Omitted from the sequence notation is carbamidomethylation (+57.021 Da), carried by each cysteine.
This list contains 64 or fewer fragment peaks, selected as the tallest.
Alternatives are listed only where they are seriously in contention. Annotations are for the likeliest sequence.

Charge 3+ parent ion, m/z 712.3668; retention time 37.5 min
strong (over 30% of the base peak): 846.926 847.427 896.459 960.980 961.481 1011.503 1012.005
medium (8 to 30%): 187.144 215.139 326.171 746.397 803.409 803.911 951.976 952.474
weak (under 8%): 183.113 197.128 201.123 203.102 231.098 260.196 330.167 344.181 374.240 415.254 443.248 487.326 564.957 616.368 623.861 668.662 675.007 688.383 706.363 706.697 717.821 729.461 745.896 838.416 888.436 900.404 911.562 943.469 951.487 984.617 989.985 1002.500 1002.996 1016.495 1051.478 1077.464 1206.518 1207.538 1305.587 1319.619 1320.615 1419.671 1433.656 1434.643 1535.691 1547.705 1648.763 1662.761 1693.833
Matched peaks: y2 +LK = 260.20; y3 +N = 374.24; y4 +I = 487.33; y5 +E = 616.37; y8 +RVI = 984.62; y10²⁺ +FD = 623.86; y11²⁺ +E = 688.38; y12²⁺ +D = 745.90; y13²⁺ +D = 803.41; y14²⁺ +S = 846.93; y15²⁺ +V = 896.46; y16²⁺ +E = 960.98; y17²⁺ +T = 1011.50; b2 +IT = 215.14; b3 +E = 344.18; b4 +V = 443.25; b14 = 1648.76; y14-NH3²⁺ = 838.42; y16-H2O²⁺ = 951.98; y16-NH3²⁺ = 952.47; y17-H2O²⁺ = 1002.50; y17-NH3²⁺ = 1003.00; b2-H2O = 197.13; b3-H2O = 326.17; a2 = 187.14; a4 = 415.25; prec-H2O³⁺ = 706.36; prec-NH3³⁺ = 706.70; int(TE-CO) = 203.10; int(TE) = 231.10; int(TEV) = 330.17; y12²⁺ 13C = 746.40; y13²⁺ 13C = 803.91; y14²⁺ 13C = 847.43; y16²⁺ 13C = 961.48; y17²⁺ 13C = 1012.01
Assignment: ITEVSDDEFDRVIEINLK, very strong
Chemical formula: C93H151N23O34
Monoisotopic mass: 2134.0794 Da
Error: -0.4 ppm
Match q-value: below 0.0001
Precursor neutral mass: 2134.079 Da
Order taken from the database: F9-D10, R11-I13, L17-K18

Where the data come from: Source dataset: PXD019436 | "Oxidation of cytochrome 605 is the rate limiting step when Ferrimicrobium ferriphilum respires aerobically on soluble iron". The sample was prepared from Ferrimicrobium acidiphilum DSM 19497. Recorded for this sample: strain: DSM 19497; material: cells. Proteins were cut into peptides with trypsin. Fragmentation by HCD; spectra measured on Orbitrap Fusion.